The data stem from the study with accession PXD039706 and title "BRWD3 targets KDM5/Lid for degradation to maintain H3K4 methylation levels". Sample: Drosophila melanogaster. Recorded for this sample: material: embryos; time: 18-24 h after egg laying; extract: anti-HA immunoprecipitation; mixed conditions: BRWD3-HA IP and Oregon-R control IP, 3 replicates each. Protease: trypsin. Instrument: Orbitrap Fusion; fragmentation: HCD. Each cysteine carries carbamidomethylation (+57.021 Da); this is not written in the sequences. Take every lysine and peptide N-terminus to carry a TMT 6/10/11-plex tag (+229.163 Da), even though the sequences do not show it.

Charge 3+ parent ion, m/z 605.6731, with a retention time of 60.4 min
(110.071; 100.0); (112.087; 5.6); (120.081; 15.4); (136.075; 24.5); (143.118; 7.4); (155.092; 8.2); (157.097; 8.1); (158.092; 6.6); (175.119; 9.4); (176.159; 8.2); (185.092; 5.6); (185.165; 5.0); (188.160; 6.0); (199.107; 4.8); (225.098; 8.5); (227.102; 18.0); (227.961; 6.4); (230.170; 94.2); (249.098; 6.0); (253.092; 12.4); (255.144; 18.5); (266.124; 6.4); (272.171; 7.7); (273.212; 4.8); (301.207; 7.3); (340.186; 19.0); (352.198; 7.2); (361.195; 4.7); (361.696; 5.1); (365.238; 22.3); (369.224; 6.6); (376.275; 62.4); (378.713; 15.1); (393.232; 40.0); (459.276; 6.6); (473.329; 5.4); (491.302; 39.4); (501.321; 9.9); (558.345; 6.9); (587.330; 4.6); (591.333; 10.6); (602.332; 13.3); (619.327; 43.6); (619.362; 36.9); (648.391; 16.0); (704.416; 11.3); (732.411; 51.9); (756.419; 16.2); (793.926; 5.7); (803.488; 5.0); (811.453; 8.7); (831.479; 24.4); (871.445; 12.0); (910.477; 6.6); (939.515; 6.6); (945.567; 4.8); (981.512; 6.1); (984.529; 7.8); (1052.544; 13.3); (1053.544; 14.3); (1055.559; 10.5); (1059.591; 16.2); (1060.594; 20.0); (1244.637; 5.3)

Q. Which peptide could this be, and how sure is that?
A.
  YPELVLDHQDK	almost certain, 99%

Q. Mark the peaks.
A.
110.071 → imm H
136.075 → imm Y
199.107 → int PE-CO
225.098 → int DH-CO
227.102 → int PE
230.170 → cleaved tag
253.092 → int DH
266.124 → int HQ
340.186 → int PEL
365.238 → a1
376.275 → y1
378.713 → y4²⁺
393.232 → b1
491.302 → y2
591.333 → a3
602.332 → y3-NH3
619.327 → b3
619.362 → y3
704.416 → a4
732.411 → b4
756.419 → y4
803.488 → a5
831.479 → b5
871.445 → y5
984.529 → y6
1059.591 → b7
1060.594 → b7 iso1

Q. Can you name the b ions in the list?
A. b1, b3, b4, b5 and b7.